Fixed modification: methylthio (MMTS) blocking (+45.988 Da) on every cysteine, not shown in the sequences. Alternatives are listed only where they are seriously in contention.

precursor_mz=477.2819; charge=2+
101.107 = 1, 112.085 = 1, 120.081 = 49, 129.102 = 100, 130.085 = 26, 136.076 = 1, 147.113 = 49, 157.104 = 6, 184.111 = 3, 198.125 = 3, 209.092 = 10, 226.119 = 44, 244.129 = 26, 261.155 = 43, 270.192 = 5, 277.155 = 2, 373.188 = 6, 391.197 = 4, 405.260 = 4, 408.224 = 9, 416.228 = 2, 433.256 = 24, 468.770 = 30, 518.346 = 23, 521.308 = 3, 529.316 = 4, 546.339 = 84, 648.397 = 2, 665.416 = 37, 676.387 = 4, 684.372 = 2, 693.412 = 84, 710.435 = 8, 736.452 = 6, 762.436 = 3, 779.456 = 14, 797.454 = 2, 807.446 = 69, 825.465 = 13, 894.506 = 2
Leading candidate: RLYLFNK
Est. probability: 0.75
Other candidates: RIYLFNK (0.25)
These differ only by I and L, which have the same mass.
Precursor neutral mass: 952.549 Da
Labelled peaks for the first candidate: K immonium (101.107), R-NH3 immonium (112.085), F immonium (120.081), y1-H2O (129.102), y1-NH3 (130.085), Y immonium (136.076), y1 (147.113), y2-NH3 (244.129), y2 (261.155), b2 (270.192), LY internal (277.155), y3-NH3 (391.197), a3 (405.260), y3 (408.224), b3-NH3 (416.228), b3 (433.256), precursor-NH3^2 (468.770), a4 (518.346), y4 (521.308), b4-NH3 (529.316), b4 (546.339), a5 (665.416), b5-NH3 (676.387), y5 (684.372), b5 (693.412), a6 (779.456), y6 (797.454), b6 (807.446)

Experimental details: Sample species: Paramecium triaurelia. The sample: strain: 51; material: whole cells; time: about 1.5 h before onset of autogamy; extract: anti-FLAG immunoprecipitation. Cleavage enzyme: trypsin. What were the spectra measured on? LTQ Orbitrap Elite.